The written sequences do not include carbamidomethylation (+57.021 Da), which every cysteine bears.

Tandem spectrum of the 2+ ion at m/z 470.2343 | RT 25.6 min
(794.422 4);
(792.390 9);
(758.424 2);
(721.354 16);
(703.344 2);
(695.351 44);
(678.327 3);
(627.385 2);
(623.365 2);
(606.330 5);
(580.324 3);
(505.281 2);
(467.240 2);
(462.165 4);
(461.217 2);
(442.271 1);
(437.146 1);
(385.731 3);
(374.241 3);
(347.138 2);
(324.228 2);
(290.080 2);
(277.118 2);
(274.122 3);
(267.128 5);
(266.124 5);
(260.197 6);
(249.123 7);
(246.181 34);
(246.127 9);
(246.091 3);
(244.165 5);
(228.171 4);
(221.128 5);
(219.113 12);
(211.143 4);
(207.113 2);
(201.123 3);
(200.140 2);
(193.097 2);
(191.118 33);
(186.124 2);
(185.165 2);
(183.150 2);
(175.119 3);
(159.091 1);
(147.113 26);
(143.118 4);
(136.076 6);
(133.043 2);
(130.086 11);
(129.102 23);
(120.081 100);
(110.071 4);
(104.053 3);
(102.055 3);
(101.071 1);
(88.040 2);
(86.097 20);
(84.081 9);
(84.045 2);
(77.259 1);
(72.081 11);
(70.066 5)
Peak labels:
147.113	y_1+
260.197	y_2+
374.241	y_3+
505.281	y_4+
606.330	y_5+
721.354	y_6+
792.390	y_7+
219.113	b_2+
129.102	y_1-H2O+
130.086	y_1-NH3+
703.344	y_6-H2O+
191.118	a_2+
246.091	internal MN
347.138	internal TMN
462.165	internal DTMN
84.081	imm. K-NH3
86.097	imm. L/I
88.040	imm. D
104.053	imm. M
120.081	imm. F
Proposed peptide: FADTMNIK
Est. probability: 0.99
Other contenders: none close
PTMs: none
Matched intensity: 58%
Backbone bonds with an ion: 7 of 7
Source protein: Ras-related protein Rab-35 (PSYICH_LOCUS15368, A0A9P0D7E1)
Protein's organism: Psylliodes chrysocephalus
Neutral mass: 938.454 Da
Order taken from the database: none

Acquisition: The sample analysed here came from Psylliodes chrysocephalus. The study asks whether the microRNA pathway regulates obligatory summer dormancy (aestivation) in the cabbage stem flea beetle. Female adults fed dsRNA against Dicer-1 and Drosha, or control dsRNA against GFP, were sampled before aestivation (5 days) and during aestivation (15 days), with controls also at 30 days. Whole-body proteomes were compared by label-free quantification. Recorded for this sample: material: whole body, adult females (pool of 4). Digest: trypsin. Acquired on Q Exactive with HCD.